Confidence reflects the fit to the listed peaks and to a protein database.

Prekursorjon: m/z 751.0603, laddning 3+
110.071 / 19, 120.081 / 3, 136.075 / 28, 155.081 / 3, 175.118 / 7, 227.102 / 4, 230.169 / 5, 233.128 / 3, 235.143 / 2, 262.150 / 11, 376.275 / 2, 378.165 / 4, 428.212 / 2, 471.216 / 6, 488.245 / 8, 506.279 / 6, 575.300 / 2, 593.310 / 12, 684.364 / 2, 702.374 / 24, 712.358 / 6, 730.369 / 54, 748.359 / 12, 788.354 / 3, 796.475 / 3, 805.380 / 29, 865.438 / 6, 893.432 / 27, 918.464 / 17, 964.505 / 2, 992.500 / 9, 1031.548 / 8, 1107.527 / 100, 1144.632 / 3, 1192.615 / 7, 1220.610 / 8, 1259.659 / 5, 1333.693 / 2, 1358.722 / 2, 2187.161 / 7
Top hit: (+229.16)-FESHYVDILIGPYPESR
Estimated probability: 0.99
Elemental formula: C102[13C]4H156N23[15N]O30
Precursor mass error: +3.0 ppm
Intensity explained: 96%
Cleavages seen: 13 of 16
Protein: Peptidase S9 prolyl oligopeptidase catalytic domain-containing protein (NEMVEDRAFT_v1g163628, A7RWV1)
Location: 542-558
Taxon: Nematostella vectensis
Order taken from the database: F1-E2, P12-Y13, P14-E15
Identified fragments: 1107.53 b7, 730.37 b4, 805.38 y7, 136.08 imm Y, 893.43 b5, 702.37 a4, 110.07 imm H, 918.46 y8, 593.31 b3, 748.36 y6, 262.15 y2, 992.50 b6, 488.25 y4, 1220.61 b8, 1031.55 y9, 175.12 y1, 1192.62 a8, 712.36 b4-H2O, 471.22 y4-NH3, 506.28 b2, 865.44 a5, 1259.66 y11, 230.17 cleaved tag, 378.17 int YVD, 227.10 int PE, 788.35 y7-NH3, 120.08 imm F, 1144.63 y10, 155.08 int GP, 964.51 a6, 1333.69 b9, 1358.72 y12, 575.30 b3-H2O

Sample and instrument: This one is from Nematostella vectensis. Experimental condition: material: decellularized mesoglea (extracellular matrix). The digestion used trypsin. The spectra were recorded on Q Exactive.